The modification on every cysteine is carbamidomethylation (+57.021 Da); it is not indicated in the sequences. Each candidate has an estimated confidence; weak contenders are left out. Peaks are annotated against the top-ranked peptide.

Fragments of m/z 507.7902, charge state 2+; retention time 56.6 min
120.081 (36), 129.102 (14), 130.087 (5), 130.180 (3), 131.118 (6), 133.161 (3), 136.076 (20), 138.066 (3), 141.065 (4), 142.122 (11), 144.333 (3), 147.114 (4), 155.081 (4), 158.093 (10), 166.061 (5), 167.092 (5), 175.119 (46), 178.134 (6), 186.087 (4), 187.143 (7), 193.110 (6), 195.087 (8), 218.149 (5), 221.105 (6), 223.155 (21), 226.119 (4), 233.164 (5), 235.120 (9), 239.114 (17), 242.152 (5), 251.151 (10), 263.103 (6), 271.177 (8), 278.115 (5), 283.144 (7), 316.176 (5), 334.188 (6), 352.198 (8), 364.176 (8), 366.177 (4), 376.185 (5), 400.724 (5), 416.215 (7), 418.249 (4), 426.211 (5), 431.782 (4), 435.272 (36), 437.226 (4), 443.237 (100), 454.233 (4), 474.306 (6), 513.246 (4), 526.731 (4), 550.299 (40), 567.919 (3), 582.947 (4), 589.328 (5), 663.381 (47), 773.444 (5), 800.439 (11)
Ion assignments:
175.119 → y1
435.272 → y3
550.299 → y4
663.381 → y5
800.439 → y6
400.724 → y6(2+)
352.198 → b3
158.093 → y1-NH3
271.177 → y2-NH3
418.249 → y3-NH3
334.188 → b3-H2O
187.143 → a2
221.105 → int. TH-H2O
223.155 → int. HI-CO
239.114 → int. TH
251.151 → int. HI
263.103 → int. DF
366.177 → int. HID
376.185 → int. IDF
513.246 → int. HIDF
120.081 → Imm-F
ID: ITHIDFLR - 99%
Calculated mass: 1013.5658 Da; Mass error: +0.0 ppm; Explained intensity: 51%; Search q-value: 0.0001; Taxon: Proteus mirabilis; Neutral mass: 1013.566 Da

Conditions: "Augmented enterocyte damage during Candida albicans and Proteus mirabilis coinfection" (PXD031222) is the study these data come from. Organisms in this study: Candida albicans and Proteus mirabilis HI4320. Conditions of this sample: strain: HI4320; medium: KBM cell culture medium; treatment: none (unconditioned medium); time: 5 h. The enzyme used for digestion was trypsin. The peptides were measured on Q Exactive HF.